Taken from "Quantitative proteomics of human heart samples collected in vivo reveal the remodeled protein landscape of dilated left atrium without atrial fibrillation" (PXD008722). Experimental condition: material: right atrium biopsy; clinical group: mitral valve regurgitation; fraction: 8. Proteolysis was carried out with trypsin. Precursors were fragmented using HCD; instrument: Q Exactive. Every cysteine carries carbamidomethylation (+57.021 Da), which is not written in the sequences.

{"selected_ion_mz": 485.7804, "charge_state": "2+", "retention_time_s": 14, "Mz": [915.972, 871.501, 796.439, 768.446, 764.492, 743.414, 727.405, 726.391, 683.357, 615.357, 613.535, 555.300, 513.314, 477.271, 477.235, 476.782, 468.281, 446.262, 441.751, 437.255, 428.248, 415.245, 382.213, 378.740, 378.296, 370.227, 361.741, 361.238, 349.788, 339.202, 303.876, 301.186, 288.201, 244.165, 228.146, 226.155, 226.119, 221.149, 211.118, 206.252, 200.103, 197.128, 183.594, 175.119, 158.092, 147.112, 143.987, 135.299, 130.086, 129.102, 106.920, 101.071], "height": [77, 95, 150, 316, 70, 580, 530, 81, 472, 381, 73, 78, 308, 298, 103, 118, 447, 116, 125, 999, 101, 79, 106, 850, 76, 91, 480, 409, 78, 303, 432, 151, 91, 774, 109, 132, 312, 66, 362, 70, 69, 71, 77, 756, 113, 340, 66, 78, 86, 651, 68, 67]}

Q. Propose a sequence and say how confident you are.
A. ARQQAQIR
Conf.: 98%

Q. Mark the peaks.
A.
| m/z | ion |
|---|---|
| 101.07 | imm(Q) |
| 158.09 | y1-NH3 |
| 175.12 | y1 |
| 211.12 | b2-NH3 |
| 228.15 | b2 |
| 288.20 | y2 |
| 441.75 | y7-NH3²⁺ |
| 477.27 | prec-NH3²⁺ |
| 555.30 | b5 |
| 615.36 | y5 |
| 683.36 | b6 |
| 726.39 | y6-NH3 |
| 743.41 | y6 |
| 768.45 | a7 |
| 796.44 | b7 |

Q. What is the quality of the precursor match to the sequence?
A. We calculate m/z 485.7807, so the error is -0.6 ppm.

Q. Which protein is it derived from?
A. Formin-binding protein 1 (FNBP1, Q96RU3), residues 172 to 179.

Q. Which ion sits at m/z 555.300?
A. m/z 555.300 is labelled b5, which refers to the first 5 residues (ARQQA), charge 1+.